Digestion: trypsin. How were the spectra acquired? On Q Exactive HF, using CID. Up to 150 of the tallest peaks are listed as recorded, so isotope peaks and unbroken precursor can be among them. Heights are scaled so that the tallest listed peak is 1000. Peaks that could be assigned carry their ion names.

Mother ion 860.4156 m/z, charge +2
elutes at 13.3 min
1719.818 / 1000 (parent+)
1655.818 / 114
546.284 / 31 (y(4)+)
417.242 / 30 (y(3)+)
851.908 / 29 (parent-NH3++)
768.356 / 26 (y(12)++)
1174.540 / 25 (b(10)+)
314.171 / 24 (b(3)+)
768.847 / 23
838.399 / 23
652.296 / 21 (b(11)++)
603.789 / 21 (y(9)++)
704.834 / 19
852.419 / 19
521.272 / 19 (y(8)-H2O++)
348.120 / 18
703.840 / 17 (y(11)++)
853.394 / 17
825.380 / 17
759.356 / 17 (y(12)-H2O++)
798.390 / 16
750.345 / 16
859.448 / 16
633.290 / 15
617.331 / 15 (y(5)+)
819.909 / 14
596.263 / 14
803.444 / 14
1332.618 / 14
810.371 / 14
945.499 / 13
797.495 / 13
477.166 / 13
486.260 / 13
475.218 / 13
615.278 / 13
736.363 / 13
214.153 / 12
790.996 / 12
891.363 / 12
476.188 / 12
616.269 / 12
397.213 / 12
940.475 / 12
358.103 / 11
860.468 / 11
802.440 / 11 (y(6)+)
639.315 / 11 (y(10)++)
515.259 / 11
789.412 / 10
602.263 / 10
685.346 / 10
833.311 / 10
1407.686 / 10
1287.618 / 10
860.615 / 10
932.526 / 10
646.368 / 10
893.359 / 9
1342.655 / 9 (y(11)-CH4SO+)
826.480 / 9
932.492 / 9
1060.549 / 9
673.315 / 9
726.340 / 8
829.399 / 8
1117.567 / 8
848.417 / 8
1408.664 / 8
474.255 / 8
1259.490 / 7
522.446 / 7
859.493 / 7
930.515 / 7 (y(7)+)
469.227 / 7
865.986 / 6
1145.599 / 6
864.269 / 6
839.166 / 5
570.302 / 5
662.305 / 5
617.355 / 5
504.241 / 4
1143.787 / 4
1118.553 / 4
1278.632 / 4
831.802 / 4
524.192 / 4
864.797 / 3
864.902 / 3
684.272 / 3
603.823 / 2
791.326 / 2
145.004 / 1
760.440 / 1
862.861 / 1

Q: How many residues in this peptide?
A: 14 residues in total.

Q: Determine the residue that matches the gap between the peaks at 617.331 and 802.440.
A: Subtraction gives 185.109, which matches the residue mass of lysine (K) with carbamidomethylation (185.116).

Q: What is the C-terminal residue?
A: Arginine (R)

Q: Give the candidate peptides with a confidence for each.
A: ALEEAM[+15.9949]EQK[+57.0215]AELER
Confidence: fairly confident
Alternative assignments: nothing close

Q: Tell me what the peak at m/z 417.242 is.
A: The annotation at m/z 417.242 is y(3)+, which stands for the last 3 residues (LER), charge 1+.

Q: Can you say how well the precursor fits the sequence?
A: The calculated m/z is 860.4145, so the error is +1.2 ppm.

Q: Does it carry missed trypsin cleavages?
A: No missed cleavages.